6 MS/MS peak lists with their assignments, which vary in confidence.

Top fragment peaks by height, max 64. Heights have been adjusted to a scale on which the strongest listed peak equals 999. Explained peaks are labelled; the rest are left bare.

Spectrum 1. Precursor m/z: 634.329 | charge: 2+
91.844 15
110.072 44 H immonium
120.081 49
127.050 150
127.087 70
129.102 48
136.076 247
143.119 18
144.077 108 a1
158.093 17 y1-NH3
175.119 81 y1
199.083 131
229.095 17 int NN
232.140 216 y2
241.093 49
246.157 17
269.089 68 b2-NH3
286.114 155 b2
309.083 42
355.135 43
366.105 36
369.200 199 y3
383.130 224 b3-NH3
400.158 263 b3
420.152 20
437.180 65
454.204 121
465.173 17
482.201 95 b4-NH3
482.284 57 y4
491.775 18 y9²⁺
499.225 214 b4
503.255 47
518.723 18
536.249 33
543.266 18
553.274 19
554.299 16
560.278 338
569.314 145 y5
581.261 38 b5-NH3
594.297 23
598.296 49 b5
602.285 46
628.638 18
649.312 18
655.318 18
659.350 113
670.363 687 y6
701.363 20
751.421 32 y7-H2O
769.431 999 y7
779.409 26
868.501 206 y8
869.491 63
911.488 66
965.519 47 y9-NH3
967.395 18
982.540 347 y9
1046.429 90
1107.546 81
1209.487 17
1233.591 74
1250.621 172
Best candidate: [Carbamidomethyl]-NNNVVTSIHGR, moderate

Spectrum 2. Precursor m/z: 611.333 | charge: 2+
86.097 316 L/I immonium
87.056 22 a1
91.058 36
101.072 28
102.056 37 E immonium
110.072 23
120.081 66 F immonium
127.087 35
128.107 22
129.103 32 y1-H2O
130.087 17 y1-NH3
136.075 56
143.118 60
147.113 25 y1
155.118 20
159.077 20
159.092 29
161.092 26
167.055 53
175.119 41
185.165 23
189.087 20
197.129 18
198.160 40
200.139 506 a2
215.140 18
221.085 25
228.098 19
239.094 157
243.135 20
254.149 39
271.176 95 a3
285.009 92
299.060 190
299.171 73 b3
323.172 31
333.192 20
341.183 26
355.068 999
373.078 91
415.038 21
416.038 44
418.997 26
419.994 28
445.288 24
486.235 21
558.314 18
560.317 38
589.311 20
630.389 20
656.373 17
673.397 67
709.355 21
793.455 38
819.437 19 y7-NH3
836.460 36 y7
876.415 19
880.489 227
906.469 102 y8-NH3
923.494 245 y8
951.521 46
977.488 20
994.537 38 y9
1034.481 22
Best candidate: [Carbamyl]-ALASELFGRSK, weak

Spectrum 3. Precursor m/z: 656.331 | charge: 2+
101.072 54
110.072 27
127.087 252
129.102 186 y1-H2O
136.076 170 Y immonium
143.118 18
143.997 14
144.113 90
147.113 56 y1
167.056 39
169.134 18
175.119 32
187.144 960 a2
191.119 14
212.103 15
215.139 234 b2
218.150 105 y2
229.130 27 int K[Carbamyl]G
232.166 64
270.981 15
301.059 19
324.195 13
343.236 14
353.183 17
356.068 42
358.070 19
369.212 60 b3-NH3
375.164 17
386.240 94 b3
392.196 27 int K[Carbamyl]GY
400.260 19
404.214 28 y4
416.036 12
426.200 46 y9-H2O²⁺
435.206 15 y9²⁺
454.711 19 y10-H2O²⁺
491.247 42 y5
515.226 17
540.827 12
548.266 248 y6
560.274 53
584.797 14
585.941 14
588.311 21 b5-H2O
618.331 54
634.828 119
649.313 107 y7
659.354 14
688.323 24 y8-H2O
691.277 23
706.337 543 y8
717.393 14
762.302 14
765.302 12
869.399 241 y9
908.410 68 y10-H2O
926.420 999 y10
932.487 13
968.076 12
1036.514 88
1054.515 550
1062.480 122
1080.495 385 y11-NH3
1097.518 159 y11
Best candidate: TIK[Carbamyl]GYGTGSGEAK, strong
Backbone bonds with an ion: 10 of 12 | Protein match: Pyruvate dehydrogenase E1 component (aceE, Q59637) | Residues whose order the peaks leave open: T1-I2, G10-E11

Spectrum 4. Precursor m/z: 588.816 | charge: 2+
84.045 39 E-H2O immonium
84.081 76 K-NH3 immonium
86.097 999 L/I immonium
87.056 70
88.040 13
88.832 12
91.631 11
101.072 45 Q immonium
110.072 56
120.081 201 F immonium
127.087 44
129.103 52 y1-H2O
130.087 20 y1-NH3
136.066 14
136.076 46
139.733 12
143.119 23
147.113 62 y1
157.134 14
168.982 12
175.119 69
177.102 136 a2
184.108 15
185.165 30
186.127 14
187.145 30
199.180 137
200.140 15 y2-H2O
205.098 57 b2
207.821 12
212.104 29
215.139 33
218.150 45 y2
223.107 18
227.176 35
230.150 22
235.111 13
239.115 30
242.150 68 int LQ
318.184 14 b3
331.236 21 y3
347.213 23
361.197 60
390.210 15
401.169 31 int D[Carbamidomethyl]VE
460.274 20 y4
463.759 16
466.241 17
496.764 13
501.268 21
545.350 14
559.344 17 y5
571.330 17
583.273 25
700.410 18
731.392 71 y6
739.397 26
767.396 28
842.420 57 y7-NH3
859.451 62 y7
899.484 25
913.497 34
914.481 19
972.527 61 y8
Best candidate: GFLQD[Carbamidomethyl]VEIAK, strong
Backbone bonds with an ion: 8 of 9 | Protein match: ATP synthase subunit alpha (atpA, Q9HT18) | Residues whose order the peaks leave open: G1-F2

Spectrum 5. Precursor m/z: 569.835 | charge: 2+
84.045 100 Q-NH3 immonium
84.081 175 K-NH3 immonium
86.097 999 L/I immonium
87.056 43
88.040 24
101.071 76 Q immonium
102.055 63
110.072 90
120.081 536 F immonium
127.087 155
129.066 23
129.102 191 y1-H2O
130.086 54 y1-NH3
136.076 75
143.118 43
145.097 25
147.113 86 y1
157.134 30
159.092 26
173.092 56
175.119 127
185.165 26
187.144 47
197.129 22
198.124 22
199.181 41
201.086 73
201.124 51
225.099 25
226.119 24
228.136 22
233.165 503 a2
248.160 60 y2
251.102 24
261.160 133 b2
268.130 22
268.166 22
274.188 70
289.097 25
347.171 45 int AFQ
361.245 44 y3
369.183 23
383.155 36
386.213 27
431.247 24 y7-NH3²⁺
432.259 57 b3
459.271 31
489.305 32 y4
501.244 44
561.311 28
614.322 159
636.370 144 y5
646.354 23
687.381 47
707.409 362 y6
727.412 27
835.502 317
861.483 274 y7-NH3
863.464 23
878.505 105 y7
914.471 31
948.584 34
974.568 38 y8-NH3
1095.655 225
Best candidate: FLK[Carbamyl]AFQLTK, strong
Backbone bonds with an ion: 7 of 8 | Protein match: Threonine--tRNA ligase (thrS, Q9I099) | Residues whose order the peaks leave open: F1-L2

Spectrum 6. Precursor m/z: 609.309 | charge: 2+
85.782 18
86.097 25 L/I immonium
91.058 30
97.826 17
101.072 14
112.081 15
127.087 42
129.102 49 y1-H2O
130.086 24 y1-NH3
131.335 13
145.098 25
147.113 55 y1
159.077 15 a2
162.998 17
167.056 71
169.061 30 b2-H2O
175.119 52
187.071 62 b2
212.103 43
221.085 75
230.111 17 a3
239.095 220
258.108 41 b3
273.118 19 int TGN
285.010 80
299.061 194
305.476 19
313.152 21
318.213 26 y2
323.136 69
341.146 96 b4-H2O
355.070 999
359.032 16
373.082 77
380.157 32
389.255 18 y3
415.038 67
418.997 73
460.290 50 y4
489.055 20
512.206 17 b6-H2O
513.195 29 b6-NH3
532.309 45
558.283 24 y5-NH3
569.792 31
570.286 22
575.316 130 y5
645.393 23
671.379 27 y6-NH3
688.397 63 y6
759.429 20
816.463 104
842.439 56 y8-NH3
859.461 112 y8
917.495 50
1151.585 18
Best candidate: EGATGNIDAAK[Carbamyl]K, strong
Backbone bonds with an ion: 9 of 11 | Protein match: Large ribosomal subunit protein uL18 (rplR, Q9HWF1) | Residues whose order the peaks leave open: E1-G2, G5-N6

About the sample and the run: The analysed material came from Pseudomonas aeruginosa BWHPSA046. The protein sample was treated with trypsin for digestion. MS/MS acquired on Q Exactive Plus. Processing: isotope clusters collapsed and converted to charge 1; other peaks left as measured.